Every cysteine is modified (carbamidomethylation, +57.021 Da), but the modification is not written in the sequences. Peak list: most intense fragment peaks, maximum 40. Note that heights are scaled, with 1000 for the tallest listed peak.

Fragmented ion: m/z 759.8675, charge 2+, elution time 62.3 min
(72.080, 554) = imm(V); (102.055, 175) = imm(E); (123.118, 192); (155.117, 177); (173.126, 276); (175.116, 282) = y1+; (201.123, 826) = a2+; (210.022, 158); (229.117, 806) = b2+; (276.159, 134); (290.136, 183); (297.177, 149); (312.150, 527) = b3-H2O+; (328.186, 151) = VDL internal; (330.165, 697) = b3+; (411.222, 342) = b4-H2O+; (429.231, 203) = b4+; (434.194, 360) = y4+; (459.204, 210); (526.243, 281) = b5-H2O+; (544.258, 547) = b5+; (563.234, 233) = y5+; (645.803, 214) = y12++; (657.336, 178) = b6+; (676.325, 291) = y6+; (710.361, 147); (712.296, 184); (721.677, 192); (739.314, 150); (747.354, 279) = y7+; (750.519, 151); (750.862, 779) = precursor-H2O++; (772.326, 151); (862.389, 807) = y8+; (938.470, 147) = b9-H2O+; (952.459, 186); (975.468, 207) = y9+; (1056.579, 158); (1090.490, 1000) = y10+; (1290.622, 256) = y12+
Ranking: {"VETVDLDALESGDR": "99%"}
Elemental formula: C62H103N17O27
Error: -0.3 ppm
Matched intensity: 78%
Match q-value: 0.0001
Measured neutral mass: 1517.720 Da

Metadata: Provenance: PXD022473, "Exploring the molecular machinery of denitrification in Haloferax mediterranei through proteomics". Source organism: Haloferax mediterranei ATCC 33500. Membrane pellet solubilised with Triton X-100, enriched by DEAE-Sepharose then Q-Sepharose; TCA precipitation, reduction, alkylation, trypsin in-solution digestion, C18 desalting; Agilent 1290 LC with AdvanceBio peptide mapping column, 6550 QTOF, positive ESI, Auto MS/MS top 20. Experimental condition: strain: R-4 (ATCC 33500); material: membrane fraction (detergent micelles); genotype: wild type; treatment: anaerobic with 50 mM nitrate (denitrifying); time: 6 days anaerobic incubation; medium: 20% salt water with 0.5% yeast extract; extract: Triton X-100 solubilised membrane proteins; method: reversed-phase peptide LC, positive ESI QTOF, Auto MS/MS. Protein cleavage by trypsin. Spectra were acquired by CID fragmentation.